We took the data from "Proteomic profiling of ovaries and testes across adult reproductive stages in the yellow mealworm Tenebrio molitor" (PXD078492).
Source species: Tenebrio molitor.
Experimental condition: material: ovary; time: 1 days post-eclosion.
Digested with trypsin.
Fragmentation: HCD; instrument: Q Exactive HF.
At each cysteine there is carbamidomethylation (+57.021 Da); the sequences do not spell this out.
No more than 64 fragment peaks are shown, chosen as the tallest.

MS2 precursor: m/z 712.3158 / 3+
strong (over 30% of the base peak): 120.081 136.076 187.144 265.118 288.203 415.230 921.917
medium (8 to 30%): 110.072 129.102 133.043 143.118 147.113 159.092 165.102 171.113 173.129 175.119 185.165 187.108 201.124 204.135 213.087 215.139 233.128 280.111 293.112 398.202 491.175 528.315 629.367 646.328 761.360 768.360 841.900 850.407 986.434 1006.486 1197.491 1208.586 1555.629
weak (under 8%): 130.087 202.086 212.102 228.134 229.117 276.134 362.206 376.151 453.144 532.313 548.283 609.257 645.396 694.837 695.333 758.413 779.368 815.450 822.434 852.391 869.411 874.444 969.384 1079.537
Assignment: YECFFNREDIDGWDIR [99%]
PTMs: only the fixed ones
Chemical formula: C95H131N25O30S
Theoretical neutral mass: 2133.9214 Da
Mass error: +1.9 ppm
Matched intensity: 52%
Assigned peaks: {"120.081": "Imm-F", "133.043": "Imm-C(cam)", "136.076": "Imm-Y", "159.092": "Imm-W", "175.119": "y1", "201.124": "internal DI-28", "229.117": "internal DI", "265.118": "a2", "288.203": "y2", "293.112": "b2", "453.144": "b3", "646.328": "y5", "694.837": "y11^2", "695.333": "y11^2 isotope", "761.360": "y6", "768.360": "y12^2", "841.900": "y13^2", "874.444": "y7", "921.917": "y14^2", "986.434": "y15^2"}